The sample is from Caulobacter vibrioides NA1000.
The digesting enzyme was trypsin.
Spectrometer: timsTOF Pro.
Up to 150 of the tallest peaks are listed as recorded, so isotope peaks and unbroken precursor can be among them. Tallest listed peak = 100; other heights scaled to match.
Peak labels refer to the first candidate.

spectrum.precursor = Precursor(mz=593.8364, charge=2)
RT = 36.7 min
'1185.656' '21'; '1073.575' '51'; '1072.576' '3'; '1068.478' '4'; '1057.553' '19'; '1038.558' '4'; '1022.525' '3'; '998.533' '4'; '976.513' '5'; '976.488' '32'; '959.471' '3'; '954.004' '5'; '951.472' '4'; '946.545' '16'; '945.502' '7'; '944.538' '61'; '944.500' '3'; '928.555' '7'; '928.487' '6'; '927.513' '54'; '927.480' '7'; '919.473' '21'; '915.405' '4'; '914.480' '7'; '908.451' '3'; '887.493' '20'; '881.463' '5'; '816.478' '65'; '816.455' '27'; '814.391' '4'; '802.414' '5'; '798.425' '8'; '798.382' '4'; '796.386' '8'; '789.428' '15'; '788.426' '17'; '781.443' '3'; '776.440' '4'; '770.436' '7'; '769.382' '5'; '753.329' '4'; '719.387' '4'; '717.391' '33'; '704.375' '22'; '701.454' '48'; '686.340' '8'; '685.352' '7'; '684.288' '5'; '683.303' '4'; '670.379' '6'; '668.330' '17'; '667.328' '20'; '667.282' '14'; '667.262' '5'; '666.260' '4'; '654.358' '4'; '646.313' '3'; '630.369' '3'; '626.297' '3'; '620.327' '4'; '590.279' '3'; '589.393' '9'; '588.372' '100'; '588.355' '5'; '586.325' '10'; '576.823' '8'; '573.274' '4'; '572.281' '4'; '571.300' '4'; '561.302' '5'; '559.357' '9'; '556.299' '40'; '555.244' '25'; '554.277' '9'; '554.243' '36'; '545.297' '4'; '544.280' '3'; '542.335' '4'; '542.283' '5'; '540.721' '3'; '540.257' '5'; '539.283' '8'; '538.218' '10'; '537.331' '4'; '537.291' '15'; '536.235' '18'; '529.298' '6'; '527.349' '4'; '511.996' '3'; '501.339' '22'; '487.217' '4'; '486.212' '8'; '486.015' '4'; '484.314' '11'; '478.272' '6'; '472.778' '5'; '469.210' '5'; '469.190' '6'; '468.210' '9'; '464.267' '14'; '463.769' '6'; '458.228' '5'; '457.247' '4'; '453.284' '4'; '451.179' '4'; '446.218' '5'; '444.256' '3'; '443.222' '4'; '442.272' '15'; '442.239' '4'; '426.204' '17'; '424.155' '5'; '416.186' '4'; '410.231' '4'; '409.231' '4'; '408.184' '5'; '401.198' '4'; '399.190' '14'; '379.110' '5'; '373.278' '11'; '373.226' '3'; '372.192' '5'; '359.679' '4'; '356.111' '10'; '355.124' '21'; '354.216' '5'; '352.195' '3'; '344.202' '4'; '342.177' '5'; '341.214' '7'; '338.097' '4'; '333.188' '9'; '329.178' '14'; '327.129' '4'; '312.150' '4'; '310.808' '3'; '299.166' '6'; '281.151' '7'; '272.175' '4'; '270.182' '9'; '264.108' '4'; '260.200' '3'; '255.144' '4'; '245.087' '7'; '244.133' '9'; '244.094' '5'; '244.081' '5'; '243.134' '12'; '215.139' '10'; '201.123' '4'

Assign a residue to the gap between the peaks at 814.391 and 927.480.
Measured gap 113.089 versus residue mass 113.084: a match to leucine or isoleucine (L/I).

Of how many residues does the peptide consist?
A total of 10 residues.

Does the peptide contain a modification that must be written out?
No reportable modification.

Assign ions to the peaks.
260.200,y2+
373.278,y3+
501.339,y4+
588.372,y5+
701.454,y6+
816.478,y7+
944.538,y8+
472.778,y8++
1073.575,y9+
537.291,y9++
243.134,b2+
486.212,b4+
686.340,b6+
814.391,b7+
927.480,b8+
484.314,y4-NH3+
927.513,y8-NH3+
463.769,y8-H2O++
464.267,y8-NH3++
468.210,b4-H2O+
469.190,b4-NH3+
796.386,b7-H2O+
215.139,a2+
201.123,int. LS
244.094,int. QD
469.210,b4-H2O+ M+1
487.217,b4+ M+1
928.487,b8+ M+1

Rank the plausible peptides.
LEQDLSQLIK (high, 99%)
Further peaks fit a co-eluting peptide: VIGMAGVLDSAR/2 at m/z 594.82, with b3+ 270.182, y3+ 333.188, y7+ 717.391, y8+ 788.426, y10+ 976.488